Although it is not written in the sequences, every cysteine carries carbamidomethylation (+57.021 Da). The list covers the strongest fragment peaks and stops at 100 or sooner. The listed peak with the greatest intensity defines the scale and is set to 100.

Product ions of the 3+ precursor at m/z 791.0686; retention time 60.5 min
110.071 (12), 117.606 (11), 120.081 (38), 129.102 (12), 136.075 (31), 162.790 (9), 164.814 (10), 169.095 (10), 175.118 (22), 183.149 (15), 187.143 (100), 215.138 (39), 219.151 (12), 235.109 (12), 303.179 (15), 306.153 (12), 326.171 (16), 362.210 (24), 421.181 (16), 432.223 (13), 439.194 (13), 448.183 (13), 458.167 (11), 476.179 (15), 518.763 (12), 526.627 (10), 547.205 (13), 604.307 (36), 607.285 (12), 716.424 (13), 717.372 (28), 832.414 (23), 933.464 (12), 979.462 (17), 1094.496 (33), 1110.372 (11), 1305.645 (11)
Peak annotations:
* 175.118 = y1 +R
* 303.179 = y2 +Q
* 432.223 = y3 +E
* 604.307 = y5 +TA
* 832.414 = y7 +DI
* 1094.496 = y9 +DF
* 215.138 = b2 +TI
* 362.210 = b3 +F
* 187.143 = a2
* 169.095 = internal PA
* 326.171 = internal PID
* 421.181 = internal PAHD
* 439.194 = internal HDVS
* 607.285 = internal PAHDVS
* 110.071 = imm. H
* 120.081 = imm. F
Proposed sequence: TIFVPAHDVSPIDFDITAEQR
Match confidence: probable
PTMs: none | Elemental formula: C107H163N27O34 | Calculated mass: 2370.1856 Da | Precursor mass error: -0.7 ppm | Explained intensity: 59% | Bond coverage: 8 of 20 | Residues whose order the peaks leave open: T1-I2, V4-I12, D13-F14, D15-I16, T17-A18

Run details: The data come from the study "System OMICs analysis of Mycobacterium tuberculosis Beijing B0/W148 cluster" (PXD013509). The sample material stems from Mycobacterium tuberculosis. Proteogenomic and multi-omics characterisation of Mycobacterium tuberculosis strain RUS_B0, a representative of the Beijing B0/W148 cluster, compared with reference strain H37Rv. Label-free proteomics of cultured cells was combined with genome and RNA-seq data to find expression differences, correct gene start sites and identify new genes; the H37Rv proteome came from a separate dataset. Conditions of this sample: material: cells; medium: Middlebrook 7H9 with OADC; extract: whole-cell lysate, in-gel trypsin digest. The sample was digested using trypsin. Acquisition instrument: Q Exactive.